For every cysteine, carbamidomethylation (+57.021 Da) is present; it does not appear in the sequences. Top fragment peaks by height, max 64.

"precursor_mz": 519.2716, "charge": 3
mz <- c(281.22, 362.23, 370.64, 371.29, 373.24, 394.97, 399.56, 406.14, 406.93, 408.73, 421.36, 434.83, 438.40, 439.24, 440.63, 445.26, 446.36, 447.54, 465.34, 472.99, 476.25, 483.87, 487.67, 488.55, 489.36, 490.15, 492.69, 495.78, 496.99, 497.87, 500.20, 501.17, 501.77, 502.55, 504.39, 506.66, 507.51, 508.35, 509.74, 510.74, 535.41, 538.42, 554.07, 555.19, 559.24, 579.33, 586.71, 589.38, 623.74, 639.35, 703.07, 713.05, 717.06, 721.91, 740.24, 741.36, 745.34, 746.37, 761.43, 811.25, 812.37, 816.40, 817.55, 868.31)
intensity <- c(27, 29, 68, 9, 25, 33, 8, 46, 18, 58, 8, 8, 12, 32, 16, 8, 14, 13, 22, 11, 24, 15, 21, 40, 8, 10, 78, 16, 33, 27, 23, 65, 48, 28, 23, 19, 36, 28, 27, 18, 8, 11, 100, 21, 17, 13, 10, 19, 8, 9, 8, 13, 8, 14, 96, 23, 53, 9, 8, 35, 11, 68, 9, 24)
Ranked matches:
  LQHPLGVAWDEER[Label:13C(6)] | almost certain, 99%
Elemental formula: C63[13C]6H104N20O21; Mass error: +2.8 ppm; Share of listed intensity explained: 48%; Cleavages seen: 7 of 12; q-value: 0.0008; Protein: NHL repeat-containing protein 2 (Nhlrc2, Q8BZW8); Protein positions: 474-486; Protein's organism: Mus musculus; Precursor neutral mass: 1554.793 Da; Order not shown by the fragments: Q2-P4, L5-V7, E12-R13
Assignments:
y5++	370.64
b7++	373.24
b8-H2O++	399.56
y6++	406.14
b8++	408.73
y3	439.24
b4	476.25
b9++	501.77
y4	554.07
y4 isotope	555.19
b10++	559.24
y10++ or b5	589.38
b11++	623.74
y12++	721.91
y5	740.24
y5 isotope	741.36
b7	745.34
b7 isotope	746.37
y6	811.25
y6 isotope	812.37
b8	816.40
b8 isotope	817.55

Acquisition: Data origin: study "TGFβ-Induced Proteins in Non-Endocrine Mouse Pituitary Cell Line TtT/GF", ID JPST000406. The sample material stems from Mus musculus. Sample details: strain: TtT/GF; material: cultured cells; silac mix: vehicle (light) and SB431542 TGFβ receptor I inhibitor (heavy); fraction: fraction 5. The sample was digested using trypsin. Instrument for these spectra: LTQ Orbitrap. Fragments were measured at unit resolution, so match them within 0.5 m/z.